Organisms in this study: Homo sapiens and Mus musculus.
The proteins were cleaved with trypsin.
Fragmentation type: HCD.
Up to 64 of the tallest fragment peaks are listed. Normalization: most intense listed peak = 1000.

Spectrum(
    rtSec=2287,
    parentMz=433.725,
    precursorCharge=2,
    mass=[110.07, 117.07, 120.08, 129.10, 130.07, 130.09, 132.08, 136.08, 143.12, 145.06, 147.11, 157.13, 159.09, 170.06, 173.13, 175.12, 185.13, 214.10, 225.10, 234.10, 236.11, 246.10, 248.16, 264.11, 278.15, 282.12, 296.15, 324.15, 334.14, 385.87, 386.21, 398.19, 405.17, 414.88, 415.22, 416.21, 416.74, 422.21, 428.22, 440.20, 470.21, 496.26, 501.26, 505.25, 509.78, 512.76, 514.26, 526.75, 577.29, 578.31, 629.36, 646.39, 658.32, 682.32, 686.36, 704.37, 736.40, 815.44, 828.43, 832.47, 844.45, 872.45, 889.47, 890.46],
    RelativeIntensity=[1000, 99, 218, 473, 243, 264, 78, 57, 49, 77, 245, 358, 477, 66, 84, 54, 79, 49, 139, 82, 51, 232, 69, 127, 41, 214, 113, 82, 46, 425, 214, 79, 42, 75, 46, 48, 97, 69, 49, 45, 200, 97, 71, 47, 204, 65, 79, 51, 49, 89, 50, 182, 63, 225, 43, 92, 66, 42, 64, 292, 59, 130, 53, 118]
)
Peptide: ALADFAMK
Conf.: tentative, 50%
Lower-ranked matches: AIADFAMK - tentative, 50%
Observed mass: 865.435 Da
Assigned peaks for the leading candidate: 120.08 (imm F); 129.10 (y1-H2O); 130.09 (y1-NH3); 147.11 (y1); 157.13 (a2); 185.13 (b2); 278.15 (y2); 496.26 (y4); 682.32 (y6)